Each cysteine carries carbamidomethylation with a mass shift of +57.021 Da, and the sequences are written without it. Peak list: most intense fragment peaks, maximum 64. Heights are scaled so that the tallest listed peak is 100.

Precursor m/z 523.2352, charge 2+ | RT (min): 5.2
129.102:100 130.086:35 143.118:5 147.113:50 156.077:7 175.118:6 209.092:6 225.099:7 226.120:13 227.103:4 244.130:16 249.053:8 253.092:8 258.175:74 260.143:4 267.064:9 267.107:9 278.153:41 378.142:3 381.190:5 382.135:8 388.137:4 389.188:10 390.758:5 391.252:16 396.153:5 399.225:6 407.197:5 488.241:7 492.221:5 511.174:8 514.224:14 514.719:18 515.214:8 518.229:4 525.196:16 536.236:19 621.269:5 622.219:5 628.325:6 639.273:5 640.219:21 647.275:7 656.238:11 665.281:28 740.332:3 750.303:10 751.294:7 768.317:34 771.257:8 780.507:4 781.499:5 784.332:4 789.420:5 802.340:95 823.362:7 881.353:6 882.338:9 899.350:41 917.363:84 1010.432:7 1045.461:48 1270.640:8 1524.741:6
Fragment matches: 147.113 y1; 278.153 y2; 407.197 y3; 536.236 y4; 665.281 y5; 802.340 y6; 917.363 y7; 244.130 b2; 381.190 b3; 639.273 b5; 768.317 b6; 899.350 b7; 129.102 y1-H2O; 130.086 y1-NH3; 260.143 y2-H2O; 389.188 y3-H2O; 518.229 y4-H2O; 647.275 y5-H2O; 784.332 y6-H2O; 226.120 b2-H2O; 227.103 b2-NH3; 492.221 b4-H2O; 621.269 b5-H2O; 750.303 b6-H2O; 751.294 b6-NH3; 881.353 b7-H2O; 882.338 b7-NH3; 514.224 precursor-H2O++; 514.719 precursor-NH3++; 1045.461 precursor; 225.099 int N(+0.98)H-CO; 253.092 int N(+0.98)H; 267.107 int HE; 378.142 int HEE-H2O; 382.135 int N(+0.98)HE; 388.137 int EEE; 396.153 int HEE; 511.174 int N(+0.98)HEE; 525.196 int HEEE
Suggested sequence: KN(+0.98)HEEEMK
Confidence: firm
Modifications: deamidation on N2
Molecular formula: C42H68N12O17S
Error: +1.2 ppm
Share of listed intensity explained: 76%
Bond coverage: 7 of 7
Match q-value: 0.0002
Residues whose order the peaks leave open: none

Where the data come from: Origin (species): Homo sapiens. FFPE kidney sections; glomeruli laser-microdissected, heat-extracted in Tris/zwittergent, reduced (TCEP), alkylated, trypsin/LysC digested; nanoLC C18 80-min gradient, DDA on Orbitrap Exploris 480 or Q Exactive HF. The proteins underwent trypsin digestion.